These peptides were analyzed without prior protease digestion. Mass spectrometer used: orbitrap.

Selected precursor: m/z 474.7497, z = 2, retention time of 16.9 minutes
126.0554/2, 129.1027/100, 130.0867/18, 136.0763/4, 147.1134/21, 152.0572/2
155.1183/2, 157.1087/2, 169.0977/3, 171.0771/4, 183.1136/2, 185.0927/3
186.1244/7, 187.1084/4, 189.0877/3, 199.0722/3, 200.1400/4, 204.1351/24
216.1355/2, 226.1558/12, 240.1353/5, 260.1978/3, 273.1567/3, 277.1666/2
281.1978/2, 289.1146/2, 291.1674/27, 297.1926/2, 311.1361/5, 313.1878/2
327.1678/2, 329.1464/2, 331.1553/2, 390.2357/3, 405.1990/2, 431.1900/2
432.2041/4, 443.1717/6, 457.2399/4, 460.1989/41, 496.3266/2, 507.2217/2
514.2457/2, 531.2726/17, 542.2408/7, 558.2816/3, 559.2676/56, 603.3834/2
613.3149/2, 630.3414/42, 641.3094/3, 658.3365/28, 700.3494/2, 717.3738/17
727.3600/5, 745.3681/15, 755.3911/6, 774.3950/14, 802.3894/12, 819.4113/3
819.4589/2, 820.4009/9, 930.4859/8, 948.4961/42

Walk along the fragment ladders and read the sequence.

The precursor m/z of 474.7497 at charge 2+ translates to a neutral mass of 947.485 Da.

Series: y; read from: C-terminus; start: water plus a proton (19.018):
y1 147.1134: +128.0956 = K
y2 204.1351: +57.0217 = G
y3 291.1674: +87.0323 = S
y4 390.2357: +99.0683 = V
Gap between the last y ion and the whole peptide (MH+): 558.26 = an unresolved gap

The b ladder begins at 1.007 (a proton) and is read from the N-terminus:
b? 331.1553: +330.1480 = an unresolved gap
b? 460.1989: +129.0436 = E
b? 559.2676: +99.0687 = V
b? 658.3365: +99.0689 = V
b? 745.3681: +87.0316 = S
b? 802.3894: +57.0213 = G
The whole peptide (MH+ - H2O) lies 128.09 above the last b ion, matching K

Reading, N- to C-terminus: <330.1480>EVVSGK (unresolved stretches are given as masses).

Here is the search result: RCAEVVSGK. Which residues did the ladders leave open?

RCA accounts for the 330.1480 gap (calc. 330.147).
Calculated mass 947.486 Da; observed 947.485 Da.

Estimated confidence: very strong, 99%
Peaks accounted for:
129.1027  y1-H2O
559.2676  b5
948.4961  prec
630.3414  a6
460.1989  b4
658.3365  b6
291.1674  y3
204.1351  y2
147.1134  y1
130.0867  y1-NH3
531.2726  a5
717.3738  a7
745.3681  b7
774.3950  a8
802.3894  b8
186.1244  y2-H2O
542.2408  b5-NH3
443.1717  b4-NH3
727.3600  b7-H2O
432.2041  a4
187.1084  y2-NH3
390.2357  y4
641.3094  b6-NH3
273.1567  y3-H2O
331.1553  b3